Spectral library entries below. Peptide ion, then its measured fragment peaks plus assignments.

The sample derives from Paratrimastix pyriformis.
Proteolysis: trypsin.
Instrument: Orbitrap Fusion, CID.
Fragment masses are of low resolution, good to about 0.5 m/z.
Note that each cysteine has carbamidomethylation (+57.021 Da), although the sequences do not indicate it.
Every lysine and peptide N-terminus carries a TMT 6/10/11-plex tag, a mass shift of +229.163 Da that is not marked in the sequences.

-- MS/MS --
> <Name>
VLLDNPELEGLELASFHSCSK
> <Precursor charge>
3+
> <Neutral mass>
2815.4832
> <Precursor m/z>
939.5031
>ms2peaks
497.38 465
506.16 223
526.28 188
526.97 331
541.57 199 y(7)(2+)
553.72 235
555.69 273
562.44 241
576.76 192 y(8)(2+)
583.10 284
623.38 438 y(3)
626.83 409
633.58 205 y(9)(2+)
655.08 270
655.69 636 b(10)(2+)
656.65 279
670.38 937 b(4)
671.41 228 b(4) iso1
710.41 875 y(4)
711.53 584
712.44 233
767.90 207
776.45 361 b(12)(2+)
783.11 289 y(12)(2+)
784.47 821 b(5)
785.46 496 b(5) iso1
822.01 205
829.25 205
832.87 210 b(13)(2+)
847.43 999 y(5)
848.42 585 y(5) iso1
895.09 229 y(14)-18(2+)
904.23 489 y(14)(2+)
918.20 341
927.73 332
928.84 215
994.53 473 y(6)
995.54 370 y(6) iso1
1010.68 669 b(7)
1011.45 282
1017.85 197
1054.20 322 b(17)(2+)
1066.29 226
1073.88 210
1074.62 268
1075.26 282
1081.54 832 y(7)
1082.55 410 y(7) iso1
1123.68 437 b(8)
1124.74 281 b(8) iso1
1131.91 224 y(18)(2+)
1152.69 552 y(8)
1153.62 335 y(8) iso1
1188.57 227 y(19)(2+)
1222.16 561
1222.79 260
1223.49 215
1245.57 281
1252.79 372 b(9)
1253.76 210 b(9) iso1
1309.79 275 b(10)
1331.56 505
1394.85 311 y(10)
1395.91 236 y(10) iso1
Probability correct: 0.99

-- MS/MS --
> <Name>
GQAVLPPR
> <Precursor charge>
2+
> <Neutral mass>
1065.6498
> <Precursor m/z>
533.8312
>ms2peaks
175.17 85 y(1)
212.27 64
230.26 85
248.14 50
255.30 58
287.21 47 b(1)
290.18 57
309.22 93
351.50 53
352.28 255 y(3)-17
369.22 227 y(3)
387.39 38
401.35 44
415.14 83 b(2)
458.23 57 a(3)
469.01 33
470.86 33
474.30 31
478.48 36
482.10 152
486.31 141 b(3)
487.41 36 b(3) iso1
501.75 193
502.87 54
504.23 59
507.18 189
512.62 200
516.11 140
518.42 37
521.84 38
522.83 43
524.51 112
525.19 188
526.81 79
527.91 999
529.06 40
557.27 36
558.91 54
563.10 44
581.44 65 y(5)
585.32 397 b(4)
588.20 48
589.24 44
610.16 34
616.28 39
621.73 235
628.24 33
641.56 63
645.53 73
652.56 115 y(6)
659.54 40
670.38 40
683.16 100
698.47 838 b(5)
777.39 99 b(6)-18
780.38 45
795.53 52 b(6)
837.40 104
892.38 59
908.42 56
909.43 86
910.51 82
911.54 382
912.72 152
Probability correct: 0.99